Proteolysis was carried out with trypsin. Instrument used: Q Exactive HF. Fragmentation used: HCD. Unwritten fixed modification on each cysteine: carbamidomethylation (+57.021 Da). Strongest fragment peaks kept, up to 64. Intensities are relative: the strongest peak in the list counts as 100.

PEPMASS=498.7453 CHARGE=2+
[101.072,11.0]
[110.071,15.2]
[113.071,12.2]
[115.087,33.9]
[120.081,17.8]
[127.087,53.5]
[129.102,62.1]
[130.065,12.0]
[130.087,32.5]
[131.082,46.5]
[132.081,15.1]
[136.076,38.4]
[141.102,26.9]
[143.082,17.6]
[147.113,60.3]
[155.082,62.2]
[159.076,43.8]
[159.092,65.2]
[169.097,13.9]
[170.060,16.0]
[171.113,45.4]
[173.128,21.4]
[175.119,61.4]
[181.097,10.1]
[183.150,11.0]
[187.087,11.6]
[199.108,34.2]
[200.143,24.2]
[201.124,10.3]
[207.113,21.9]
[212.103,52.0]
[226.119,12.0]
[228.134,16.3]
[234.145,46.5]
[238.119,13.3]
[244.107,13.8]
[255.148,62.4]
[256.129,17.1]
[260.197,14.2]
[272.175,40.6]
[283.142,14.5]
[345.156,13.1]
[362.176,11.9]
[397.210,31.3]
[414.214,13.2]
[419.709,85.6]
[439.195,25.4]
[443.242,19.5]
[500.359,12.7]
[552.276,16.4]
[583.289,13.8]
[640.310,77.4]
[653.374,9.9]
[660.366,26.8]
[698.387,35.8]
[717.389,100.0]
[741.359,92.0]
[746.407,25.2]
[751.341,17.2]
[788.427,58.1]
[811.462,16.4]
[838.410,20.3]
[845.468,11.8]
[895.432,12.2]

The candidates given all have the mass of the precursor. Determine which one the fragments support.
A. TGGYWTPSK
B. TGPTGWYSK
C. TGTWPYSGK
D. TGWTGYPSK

TGPTGWYSK (B). Count of matched b and y ions: 6 for A, 11 for B, 5 for C and 7 for D.

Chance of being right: 0.99
Peak identities: 129.102 = y1-18 | 130.087 = y1-17 | 131.082 = a2 | 136.076 = Y immonium | 147.113 = y1 | 159.076 = b2 | 159.092 = W immonium | 228.134 = a3 | 234.145 = y2 | 238.119 = b3-18 | 256.129 = b3 | 283.142 = y4-18^2 | 345.156 = internal-TGW | 362.176 = y6-18^2 | 397.210 = y3 | 419.709 = y7^2 | 583.289 = y4 | 640.310 = y5 | 741.359 = y6 | 838.410 = y7 | 895.432 = y8